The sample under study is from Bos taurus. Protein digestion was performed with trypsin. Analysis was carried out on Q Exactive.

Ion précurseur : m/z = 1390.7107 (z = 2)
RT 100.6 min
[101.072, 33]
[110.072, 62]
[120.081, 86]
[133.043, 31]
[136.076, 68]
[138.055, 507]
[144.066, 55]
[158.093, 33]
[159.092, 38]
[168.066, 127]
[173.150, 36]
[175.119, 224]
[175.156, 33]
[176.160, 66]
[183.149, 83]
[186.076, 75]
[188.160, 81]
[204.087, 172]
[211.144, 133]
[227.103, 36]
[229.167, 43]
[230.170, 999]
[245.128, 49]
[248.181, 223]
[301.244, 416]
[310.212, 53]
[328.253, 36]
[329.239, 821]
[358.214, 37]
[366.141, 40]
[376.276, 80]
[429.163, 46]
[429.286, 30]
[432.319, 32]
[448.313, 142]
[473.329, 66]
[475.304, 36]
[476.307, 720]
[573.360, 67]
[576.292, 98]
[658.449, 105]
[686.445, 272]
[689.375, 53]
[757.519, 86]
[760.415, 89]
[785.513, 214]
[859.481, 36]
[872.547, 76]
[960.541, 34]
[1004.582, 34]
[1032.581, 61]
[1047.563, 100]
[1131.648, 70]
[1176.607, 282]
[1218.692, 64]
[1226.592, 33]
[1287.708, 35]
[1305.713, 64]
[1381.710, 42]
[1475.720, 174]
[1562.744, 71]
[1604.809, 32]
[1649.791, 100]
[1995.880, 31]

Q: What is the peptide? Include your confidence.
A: (+229.16)-VFPLVSC(+57.02)VSSPSDESTVALGC(+57.02)LAR
Reliability: almost certain, 99%
Other candidates: none

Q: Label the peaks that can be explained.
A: 120.081 (immonium F), 133.043 (immonium C(cam)), 158.093 (y1-NH3), 175.119 (y1), 183.149 (internal PL-CO), 211.144 (internal PL), 230.170 (cleaved tag), 245.128 (internal FP), 301.244 (a1), 310.212 (internal PLV), 329.239 (b1), 358.214 (internal FPL), 429.163 (internal PSDE), 448.313 (a2), 476.307 (b2), 573.360 (b3), 576.292 (y5), 658.449 (a4), 686.445 (b4), 689.375 (y6), 757.519 (a5), 760.415 (y7), 785.513 (b5), 859.481 (y8), 872.547 (b6), 960.541 (y9), 1004.582 (a7), 1032.581 (b7), 1047.563 (y10), 1131.648 (b8), 1176.607 (y11), 1218.692 (b9), 1226.592 (y23^2), 1287.708 (b10-H2O), 1305.713 (b10), 1381.710 (precursor-H2O^2), 1475.720 (y14), 1562.744 (y15), 1604.809 (b13), 1649.791 (y16)

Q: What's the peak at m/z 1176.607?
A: The m/z 1176.607 peak is y11, meaning the last 11 residues (ESTVALGCLAR), charge 1+.